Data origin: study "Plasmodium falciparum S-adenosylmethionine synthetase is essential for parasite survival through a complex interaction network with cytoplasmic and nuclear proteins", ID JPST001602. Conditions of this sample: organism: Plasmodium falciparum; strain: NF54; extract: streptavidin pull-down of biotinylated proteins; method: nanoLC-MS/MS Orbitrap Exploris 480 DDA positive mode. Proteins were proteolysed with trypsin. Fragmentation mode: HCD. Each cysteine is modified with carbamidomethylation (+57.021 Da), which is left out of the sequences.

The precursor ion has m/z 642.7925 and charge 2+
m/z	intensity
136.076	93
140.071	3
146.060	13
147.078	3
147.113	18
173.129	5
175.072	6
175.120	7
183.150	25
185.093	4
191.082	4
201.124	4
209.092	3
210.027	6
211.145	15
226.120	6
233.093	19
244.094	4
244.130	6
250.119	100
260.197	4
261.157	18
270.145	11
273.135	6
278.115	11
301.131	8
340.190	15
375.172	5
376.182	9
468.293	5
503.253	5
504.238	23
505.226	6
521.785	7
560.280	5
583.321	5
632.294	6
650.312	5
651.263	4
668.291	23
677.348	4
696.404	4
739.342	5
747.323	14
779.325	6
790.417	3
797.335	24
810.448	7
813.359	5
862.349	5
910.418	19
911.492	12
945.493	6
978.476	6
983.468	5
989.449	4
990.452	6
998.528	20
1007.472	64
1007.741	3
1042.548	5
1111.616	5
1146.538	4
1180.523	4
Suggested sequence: NYPLEYEDNK
Assignment confidence: 99%
Mods: none | Matched intensity: 67% | Cleavages seen: 8 of 9 | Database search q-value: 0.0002 | Measured neutral mass: 1283.570 Da | Residues the ladder does not order: N1-Y2
What each peak is:
- y1, 147.113
- y2, 261.157
- y3, 376.182
- y4, 505.226
- y5, 668.291
- y6, 797.335
- y7, 910.418
- y8, 1007.472
- y8²⁺, 504.238
- b2, 278.115
- y2-NH3, 244.130
- y5-NH3, 651.263
- y6-H2O, 779.325
- y8-NH3, 990.452
- a2, 250.119
- PL-CO internal, 183.150
- PL internal, 211.145
- PLE internal, 340.190
- YPLE internal, 503.253
- PLEYE internal, 632.294
- PLEYED internal, 747.323
- imm. Y, 136.076
Probable second peptide in the scan: SSLSTNIDHAIK [z=2] - b2 175.072, y2 260.197, y4 468.293, y5 583.321, y6 696.404, y7 810.448, y8 911.492, y9 998.528, y10 1111.616